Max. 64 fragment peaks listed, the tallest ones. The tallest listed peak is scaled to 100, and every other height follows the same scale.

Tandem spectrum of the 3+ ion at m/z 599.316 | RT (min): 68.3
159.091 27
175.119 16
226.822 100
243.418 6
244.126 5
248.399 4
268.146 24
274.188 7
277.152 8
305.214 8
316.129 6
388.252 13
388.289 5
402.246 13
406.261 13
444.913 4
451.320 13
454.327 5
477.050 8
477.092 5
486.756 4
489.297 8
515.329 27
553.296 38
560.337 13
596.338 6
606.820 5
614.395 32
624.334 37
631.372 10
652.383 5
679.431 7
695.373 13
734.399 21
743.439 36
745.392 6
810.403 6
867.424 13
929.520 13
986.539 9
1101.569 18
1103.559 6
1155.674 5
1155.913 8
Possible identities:
#1 [TMTpro]-TM[Oxidation]AAN[Deamidated]GWEVIQVR, 0.99
Formula: C72[13C]7H127N19[15N]2O24S
Explained intensity: 58%
Cleavages seen: 12 of 12
Protein match: Pyruvate dehydrogenase E1 component (ace, Q6MQR6)
Location: 236-248
Order taken from the database: none
Annotation:
159.091 → W immonium
175.119 → y1
274.188 → y2
305.214 → cleaved tag
316.129 → internal-WE
402.246 → y3
406.261 → b1
489.297 → b2-CH4SO
515.329 → y4
553.296 → b2
560.337 → b3-CH4SO
596.338 → a3
614.395 → y5
624.334 → b3
631.372 → b4-CH4SO
695.373 → b4
743.439 → y6
810.403 → b5
867.424 → b6
929.520 → y7
986.539 → y8
1101.569 → y9

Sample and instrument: The sample was digested using trypsin. These spectra were measured on Orbitrap Fusion Lumos.